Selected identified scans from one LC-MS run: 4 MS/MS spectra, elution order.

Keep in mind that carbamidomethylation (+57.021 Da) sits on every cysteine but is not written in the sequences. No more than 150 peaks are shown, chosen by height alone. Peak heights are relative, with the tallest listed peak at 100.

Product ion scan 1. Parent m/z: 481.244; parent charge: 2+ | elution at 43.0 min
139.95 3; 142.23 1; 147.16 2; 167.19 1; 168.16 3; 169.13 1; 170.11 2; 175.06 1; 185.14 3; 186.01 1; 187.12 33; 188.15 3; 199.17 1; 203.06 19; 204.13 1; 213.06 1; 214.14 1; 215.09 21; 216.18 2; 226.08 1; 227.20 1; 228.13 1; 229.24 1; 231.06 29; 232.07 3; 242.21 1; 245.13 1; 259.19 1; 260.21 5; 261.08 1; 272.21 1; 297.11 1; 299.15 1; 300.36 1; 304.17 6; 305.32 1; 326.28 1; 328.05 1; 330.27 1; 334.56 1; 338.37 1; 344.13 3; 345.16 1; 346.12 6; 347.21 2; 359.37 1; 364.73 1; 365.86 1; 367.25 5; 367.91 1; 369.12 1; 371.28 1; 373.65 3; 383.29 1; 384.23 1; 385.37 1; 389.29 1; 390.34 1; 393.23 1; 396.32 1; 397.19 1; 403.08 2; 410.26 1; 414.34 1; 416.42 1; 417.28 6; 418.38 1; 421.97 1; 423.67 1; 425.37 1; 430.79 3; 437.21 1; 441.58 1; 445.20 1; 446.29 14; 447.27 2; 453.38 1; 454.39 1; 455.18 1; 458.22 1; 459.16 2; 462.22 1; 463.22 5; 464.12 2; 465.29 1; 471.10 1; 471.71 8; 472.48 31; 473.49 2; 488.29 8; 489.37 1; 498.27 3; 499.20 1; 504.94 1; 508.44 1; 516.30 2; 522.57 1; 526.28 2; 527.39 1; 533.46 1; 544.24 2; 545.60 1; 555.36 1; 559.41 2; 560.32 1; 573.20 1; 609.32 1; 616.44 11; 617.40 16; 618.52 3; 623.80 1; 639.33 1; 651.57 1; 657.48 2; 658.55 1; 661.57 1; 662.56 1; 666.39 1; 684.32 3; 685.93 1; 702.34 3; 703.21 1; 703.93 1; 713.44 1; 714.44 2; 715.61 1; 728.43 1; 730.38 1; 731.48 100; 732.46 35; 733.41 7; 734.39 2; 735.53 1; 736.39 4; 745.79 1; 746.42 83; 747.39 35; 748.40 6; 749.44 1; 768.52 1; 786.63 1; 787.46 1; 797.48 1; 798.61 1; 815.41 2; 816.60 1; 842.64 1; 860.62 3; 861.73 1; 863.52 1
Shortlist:
1) TEN(deam)GLGEIK: very high
Ion assignments: 203.06: a2+ | 215.09: y4-H2O++ or y4-NH3++ | 231.06: b2+ | 260.21: y2+ | 346.12: b3+ | 403.08: b4+ | 430.79: y8++ | 446.29: y4+ | 447.27: y4+ isotope | 472.48: precursor-H2O++ | 488.29: a5+ | 498.27: b5-H2O+ | 516.30: b5+ | 559.41: y5+ | 616.44: y6+ | 684.32: b7-H2O+ | 702.34: b7+ | 703.21: b7+ isotope | 714.44: y7-NH3+ | 715.61: y7-NH3+ isotope | 731.48: y7+ | 732.46: y7+ isotope | 815.41: b8+ | 816.60: b8+ isotope

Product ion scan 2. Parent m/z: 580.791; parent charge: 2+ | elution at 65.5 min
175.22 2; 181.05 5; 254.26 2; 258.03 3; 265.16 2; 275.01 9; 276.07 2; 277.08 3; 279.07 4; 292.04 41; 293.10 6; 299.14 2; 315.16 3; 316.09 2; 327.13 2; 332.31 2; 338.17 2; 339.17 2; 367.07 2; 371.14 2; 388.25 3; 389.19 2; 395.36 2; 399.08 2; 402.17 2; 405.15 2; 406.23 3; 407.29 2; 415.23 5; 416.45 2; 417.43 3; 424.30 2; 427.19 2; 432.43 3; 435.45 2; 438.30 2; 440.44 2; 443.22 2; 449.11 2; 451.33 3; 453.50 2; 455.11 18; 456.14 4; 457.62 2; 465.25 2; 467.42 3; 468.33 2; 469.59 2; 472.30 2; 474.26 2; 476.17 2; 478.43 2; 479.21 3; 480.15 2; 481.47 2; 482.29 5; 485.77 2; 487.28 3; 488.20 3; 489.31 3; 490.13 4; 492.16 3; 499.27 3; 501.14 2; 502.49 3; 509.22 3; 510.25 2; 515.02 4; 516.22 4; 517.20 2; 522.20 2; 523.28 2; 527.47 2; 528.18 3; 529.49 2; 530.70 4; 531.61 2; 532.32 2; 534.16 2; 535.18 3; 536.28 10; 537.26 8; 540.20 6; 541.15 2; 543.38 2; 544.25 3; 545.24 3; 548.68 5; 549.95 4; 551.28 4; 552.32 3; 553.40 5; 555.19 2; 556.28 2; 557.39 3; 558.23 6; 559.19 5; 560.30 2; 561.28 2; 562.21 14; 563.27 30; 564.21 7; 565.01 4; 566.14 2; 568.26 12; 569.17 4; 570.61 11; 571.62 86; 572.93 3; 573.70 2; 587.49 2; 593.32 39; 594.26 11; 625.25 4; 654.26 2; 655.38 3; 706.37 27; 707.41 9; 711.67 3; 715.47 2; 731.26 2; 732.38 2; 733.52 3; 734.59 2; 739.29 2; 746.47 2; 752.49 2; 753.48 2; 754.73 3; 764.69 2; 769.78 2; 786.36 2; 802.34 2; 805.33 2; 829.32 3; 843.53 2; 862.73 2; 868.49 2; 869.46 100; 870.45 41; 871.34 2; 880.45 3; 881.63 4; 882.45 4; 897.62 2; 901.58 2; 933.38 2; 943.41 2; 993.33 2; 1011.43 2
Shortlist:
1) YQYLGGFNAK: very high
Ion assignments: 275.01: b2-NH3+ | 292.04: b2+ | 315.16: y3-NH3+ | 455.11: b3+ | 456.14: b3+ isotope | 479.21: y4+ | 536.28: y5+ | 551.28: b4-NH3+ | 568.26: b4+ | 569.17: b4+ isotope | 571.62: precursor-H2O++ | 593.32: y6+ | 594.26: y6+ isotope | 625.25: b5+ | 706.37: y7+ | 707.41: y7+ isotope | 829.32: b7+ | 869.46: y8+ | 870.45: y8+ isotope

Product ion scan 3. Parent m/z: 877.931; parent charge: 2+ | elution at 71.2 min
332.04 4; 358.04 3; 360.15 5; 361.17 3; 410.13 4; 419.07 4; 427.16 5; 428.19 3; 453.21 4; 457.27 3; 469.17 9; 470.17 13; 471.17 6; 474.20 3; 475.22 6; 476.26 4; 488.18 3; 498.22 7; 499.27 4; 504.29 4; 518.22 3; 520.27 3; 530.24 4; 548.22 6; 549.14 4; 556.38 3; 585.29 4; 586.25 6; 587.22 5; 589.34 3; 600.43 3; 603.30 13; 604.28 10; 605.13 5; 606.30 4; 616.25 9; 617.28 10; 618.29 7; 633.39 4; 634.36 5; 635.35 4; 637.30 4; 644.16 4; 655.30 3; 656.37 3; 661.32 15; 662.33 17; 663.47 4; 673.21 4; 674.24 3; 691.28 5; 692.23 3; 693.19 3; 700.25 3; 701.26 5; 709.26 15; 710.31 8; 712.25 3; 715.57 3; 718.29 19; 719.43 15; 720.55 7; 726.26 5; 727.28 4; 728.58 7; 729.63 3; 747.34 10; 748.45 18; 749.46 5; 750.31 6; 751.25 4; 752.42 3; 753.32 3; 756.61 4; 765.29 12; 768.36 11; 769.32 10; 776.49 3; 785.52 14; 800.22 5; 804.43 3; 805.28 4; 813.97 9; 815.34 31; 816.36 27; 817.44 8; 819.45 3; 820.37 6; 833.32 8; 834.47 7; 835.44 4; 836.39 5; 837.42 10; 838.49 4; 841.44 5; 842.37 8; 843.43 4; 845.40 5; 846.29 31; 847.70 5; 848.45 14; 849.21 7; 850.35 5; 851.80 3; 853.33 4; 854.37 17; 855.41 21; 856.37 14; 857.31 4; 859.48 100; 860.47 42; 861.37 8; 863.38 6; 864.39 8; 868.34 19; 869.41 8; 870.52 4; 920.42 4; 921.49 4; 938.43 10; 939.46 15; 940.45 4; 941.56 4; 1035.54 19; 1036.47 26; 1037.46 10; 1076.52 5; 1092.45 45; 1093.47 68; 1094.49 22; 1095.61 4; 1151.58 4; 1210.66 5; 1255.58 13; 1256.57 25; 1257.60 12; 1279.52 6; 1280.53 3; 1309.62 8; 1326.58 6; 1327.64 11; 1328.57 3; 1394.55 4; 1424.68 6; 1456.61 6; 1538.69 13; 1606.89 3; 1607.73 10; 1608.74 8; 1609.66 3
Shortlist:
1) ALIEAYGYGPDQDNVK isolated at M+2: high
2) ALIEAYGYGPDQ(deam)DNVK isolated at M+1: very low
Deamidation and a 13C precursor both add about 1 Da.
Ion assignments for the first candidate: 360.15: y3+ | 427.16: b4+ | 470.17: a5+ | 475.22: y4+ | 498.22: b5+ | 585.29: y5-H2O+ | 586.25: y5-NH3+ | 603.30: y5+ | 633.39: a6+ | 661.32: b6+ | 718.29: y6+ or b7+ | 815.34: y7+ | 854.37: y8-H2O+ | 855.41: y8-NH3+ | 856.37: y8-NH3+ isotope | 863.38: b8-H2O+ | 920.42: b9-H2O+ | 938.43: b9+ | 1035.54: b10+ or y9+ | 1092.45: y10+ | 1255.58: y11+ | 1309.62: y12-NH3+ | 1326.58: y12+

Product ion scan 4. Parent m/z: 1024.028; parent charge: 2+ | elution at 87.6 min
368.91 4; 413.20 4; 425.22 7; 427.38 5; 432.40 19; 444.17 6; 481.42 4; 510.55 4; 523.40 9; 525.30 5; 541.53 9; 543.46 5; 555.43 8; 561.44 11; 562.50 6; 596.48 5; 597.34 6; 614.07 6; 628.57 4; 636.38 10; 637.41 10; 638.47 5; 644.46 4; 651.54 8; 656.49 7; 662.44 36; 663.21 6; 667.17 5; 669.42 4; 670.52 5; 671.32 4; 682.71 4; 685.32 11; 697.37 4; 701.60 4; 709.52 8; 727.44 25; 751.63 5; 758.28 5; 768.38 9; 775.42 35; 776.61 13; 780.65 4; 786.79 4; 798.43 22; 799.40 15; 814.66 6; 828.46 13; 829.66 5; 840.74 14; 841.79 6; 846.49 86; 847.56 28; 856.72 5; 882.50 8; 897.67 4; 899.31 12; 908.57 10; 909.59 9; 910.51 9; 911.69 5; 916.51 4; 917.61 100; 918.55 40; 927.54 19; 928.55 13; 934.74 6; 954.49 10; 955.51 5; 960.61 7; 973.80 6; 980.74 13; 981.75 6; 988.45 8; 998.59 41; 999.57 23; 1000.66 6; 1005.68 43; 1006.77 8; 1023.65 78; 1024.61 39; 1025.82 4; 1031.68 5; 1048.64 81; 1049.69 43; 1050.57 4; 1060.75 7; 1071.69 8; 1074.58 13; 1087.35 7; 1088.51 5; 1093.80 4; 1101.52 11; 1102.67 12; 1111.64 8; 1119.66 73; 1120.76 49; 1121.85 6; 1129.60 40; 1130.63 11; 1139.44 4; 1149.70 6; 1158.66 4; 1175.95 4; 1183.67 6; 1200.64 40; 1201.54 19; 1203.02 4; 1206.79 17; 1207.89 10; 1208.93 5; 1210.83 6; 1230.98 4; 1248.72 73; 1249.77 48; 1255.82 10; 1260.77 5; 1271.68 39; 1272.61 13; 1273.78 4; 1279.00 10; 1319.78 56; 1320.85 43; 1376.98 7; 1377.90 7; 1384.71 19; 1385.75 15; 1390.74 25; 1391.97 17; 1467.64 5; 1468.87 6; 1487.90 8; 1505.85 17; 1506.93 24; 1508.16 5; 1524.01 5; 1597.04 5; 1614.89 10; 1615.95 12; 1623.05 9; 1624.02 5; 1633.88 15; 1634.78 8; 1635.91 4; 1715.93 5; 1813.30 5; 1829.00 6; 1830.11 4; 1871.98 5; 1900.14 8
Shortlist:
1) IVAEGADAAEAMAALTETLAK isolated at M+1: very high
Ion assignments: 432.40: y4+ | 523.40: b6-H2O+ | 543.46: y5-H2O+ | 561.44: y5+ | 644.46: y6-H2O+ | 656.49: b7+ | 662.44: y6+ | 709.52: b8-H2O+ | 727.44: b8+ | 775.42: y7+ | 776.61: y7+ isotope | 798.43: b9+ | 828.46: y8-H2O+ | 846.49: y8+ | 847.56: y8+ isotope | 908.57: y19-H2O++ | 917.61: y9+ | 918.55: y9+ isotope | 927.54: b10+ | 928.55: b10+ isotope | 998.59: b11+ | 999.57: b11+ isotope | 1031.68: y10-NH3+ | 1048.64: y10+ | 1049.69: y10+ isotope | 1102.67: y11-NH3+ | 1111.64: b12-H2O+ | 1119.66: y11+ | 1120.76: y11+ isotope | 1129.60: b12+ | 1130.63: b12+ isotope | 1200.64: b13+ | 1201.54: b13+ isotope | 1248.72: y12+ | 1249.77: y12+ isotope | 1271.68: b14+ | 1272.61: b14+ isotope | 1319.78: y13+ | 1320.85: y13+ isotope | 1384.71: b15+ | 1385.75: b15+ isotope | 1390.74: y14+ | 1487.90: y15-H2O+ | 1505.85: y15+ | 1614.89: b17+ | 1615.95: y17-H2O+ | 1633.88: y17+ | 1634.78: y17+ isotope | 1715.93: b18+ | 1829.00: b19+ | 1830.11: b19+ isotope | 1871.98: a20+ | 1900.14: b20+

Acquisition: organism=Thermaerobacillus caldiproteolyticus. Secreted proteases of a thermophilic deep-sea hydrothermal vent bacterium were surveyed to understand its role in organic nitrogen degradation. The strain was grown in casein medium and the culture supernatant proteome was analysed in a single run. The sample: strain: 1A02591; material: culture supernatant (secretome); medium: casein medium (0.3% casein, 0.2% yeast extract, artificial seawater, pH 7.5); time: 12 h growth at 55°C; extract: TCA/acetone precipitated proteins, trypsin digest; genome: JAEILW000000000. Protein cleavage by trypsin. Note that the data were acquired on LTQ Orbitrap Elite with CID fragmentation. Fragment m/z values are accurate only to about 0.5.